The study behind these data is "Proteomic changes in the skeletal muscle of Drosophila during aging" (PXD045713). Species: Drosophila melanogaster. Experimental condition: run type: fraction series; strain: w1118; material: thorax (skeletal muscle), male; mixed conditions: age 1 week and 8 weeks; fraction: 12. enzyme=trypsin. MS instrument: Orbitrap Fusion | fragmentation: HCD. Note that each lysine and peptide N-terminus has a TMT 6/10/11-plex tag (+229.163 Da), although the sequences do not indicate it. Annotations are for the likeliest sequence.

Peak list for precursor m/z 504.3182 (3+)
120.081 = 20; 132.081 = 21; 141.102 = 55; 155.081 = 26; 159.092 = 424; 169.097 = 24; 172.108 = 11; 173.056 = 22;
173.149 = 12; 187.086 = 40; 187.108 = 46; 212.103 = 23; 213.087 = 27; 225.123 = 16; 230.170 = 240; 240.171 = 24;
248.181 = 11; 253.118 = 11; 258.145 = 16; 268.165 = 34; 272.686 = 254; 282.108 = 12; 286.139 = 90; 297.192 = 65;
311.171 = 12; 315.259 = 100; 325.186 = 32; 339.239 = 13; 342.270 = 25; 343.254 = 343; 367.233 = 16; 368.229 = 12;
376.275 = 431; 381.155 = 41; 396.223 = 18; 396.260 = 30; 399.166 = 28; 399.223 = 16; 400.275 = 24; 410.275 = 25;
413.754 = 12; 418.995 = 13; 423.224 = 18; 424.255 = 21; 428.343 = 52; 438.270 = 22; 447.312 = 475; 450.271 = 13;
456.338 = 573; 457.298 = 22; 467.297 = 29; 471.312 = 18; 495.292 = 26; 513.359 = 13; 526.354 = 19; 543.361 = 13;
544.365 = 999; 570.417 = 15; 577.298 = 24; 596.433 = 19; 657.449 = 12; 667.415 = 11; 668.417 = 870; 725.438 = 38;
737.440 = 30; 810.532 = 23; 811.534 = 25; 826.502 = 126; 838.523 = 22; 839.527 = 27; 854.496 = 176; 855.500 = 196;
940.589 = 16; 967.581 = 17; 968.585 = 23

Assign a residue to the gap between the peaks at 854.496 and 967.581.
The peaks are 113.085 apart, matching leucine or isoleucine (L/I) with residue mass 113.084.

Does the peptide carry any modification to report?
No, none to report.

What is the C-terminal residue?
It is lysine (K).

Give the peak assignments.
141.10 → PA-CO internal
159.09 → imm(W)
169.10 → PA internal
213.09 → PD internal
230.17 → tag ion
272.69 → y3++
315.26 → a1
343.25 → b1
376.28 → y1
399.17 → PDW internal
413.75 → y5-NH3++
428.34 → a2
447.31 → y2
456.34 → b2
526.35 → y3-H2O
544.37 → y3
657.45 → y4
668.42 → b4
826.50 → y5-NH3
854.50 → b5
967.58 → b6

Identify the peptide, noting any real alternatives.
IIPDWLPAK - 0.99

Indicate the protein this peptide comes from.
Large ribosomal subunit protein mL45 (mRpL45, Q9VCX3), residues 296 to 304.

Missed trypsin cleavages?
No missed cleavages.

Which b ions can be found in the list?
b1, b2, b4, b5 and b6.

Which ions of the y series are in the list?
y1, y2, y3 and y4.